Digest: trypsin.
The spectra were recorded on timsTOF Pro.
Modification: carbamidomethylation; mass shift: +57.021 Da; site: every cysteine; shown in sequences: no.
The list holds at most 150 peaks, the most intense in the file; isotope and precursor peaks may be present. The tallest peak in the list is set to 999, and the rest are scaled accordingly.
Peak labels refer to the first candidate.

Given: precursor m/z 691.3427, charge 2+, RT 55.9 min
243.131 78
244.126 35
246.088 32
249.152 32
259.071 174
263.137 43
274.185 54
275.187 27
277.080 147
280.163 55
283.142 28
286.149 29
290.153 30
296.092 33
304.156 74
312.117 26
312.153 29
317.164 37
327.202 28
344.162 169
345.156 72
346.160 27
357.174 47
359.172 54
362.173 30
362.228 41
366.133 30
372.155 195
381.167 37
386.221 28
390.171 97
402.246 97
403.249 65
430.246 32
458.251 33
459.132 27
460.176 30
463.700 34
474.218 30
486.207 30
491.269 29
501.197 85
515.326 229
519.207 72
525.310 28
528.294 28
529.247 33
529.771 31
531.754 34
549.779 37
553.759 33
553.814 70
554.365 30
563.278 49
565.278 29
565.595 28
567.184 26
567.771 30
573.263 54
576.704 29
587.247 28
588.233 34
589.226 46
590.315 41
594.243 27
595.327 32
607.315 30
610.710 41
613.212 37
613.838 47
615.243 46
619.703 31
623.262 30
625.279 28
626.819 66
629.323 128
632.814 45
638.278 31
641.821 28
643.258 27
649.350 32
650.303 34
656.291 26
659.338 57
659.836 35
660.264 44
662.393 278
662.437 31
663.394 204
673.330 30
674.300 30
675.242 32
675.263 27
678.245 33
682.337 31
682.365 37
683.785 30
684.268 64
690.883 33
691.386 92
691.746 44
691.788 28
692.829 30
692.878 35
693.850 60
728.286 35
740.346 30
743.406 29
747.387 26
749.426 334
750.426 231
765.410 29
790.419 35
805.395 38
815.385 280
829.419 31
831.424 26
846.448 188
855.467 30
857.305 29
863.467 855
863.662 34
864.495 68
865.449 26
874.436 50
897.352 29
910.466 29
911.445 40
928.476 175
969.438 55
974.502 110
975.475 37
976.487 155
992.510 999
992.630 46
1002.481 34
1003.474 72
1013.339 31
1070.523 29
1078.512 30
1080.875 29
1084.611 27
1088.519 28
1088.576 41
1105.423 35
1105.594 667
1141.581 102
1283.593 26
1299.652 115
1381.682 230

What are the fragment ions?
[(274.185, "y2"), (402.246, "y3"), (515.326, "y4"), (662.393, "y5"), (749.426, "y6"), (863.467, "y7"), (992.510, "y8"), (1105.594, "y9"), (626.819, "y10++"), (277.080, "b2"), (390.171, "b3"), (519.207, "b4"), (846.448, "y7-NH3"), (974.502, "y8-H2O"), (975.475, "y8-NH3"), (1088.576, "y9-NH3"), (259.071, "b2-H2O"), (372.155, "b3-H2O"), (501.197, "b4-H2O"), (615.243, "b5-H2O"), (362.173, "a3"), (659.338, "parent-CH4SO++"), (682.337, "parent-H2O++"), (243.131, "int IE"), (357.174, "int IEN"), (659.836, "parent-CH4SO++ M+1"), (663.394, "y5 M+1"), (750.426, "y6 M+1")]

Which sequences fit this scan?
1) EM(ox)IENSFLQVR: confident, 99%

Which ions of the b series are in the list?
b2, b3 and b4.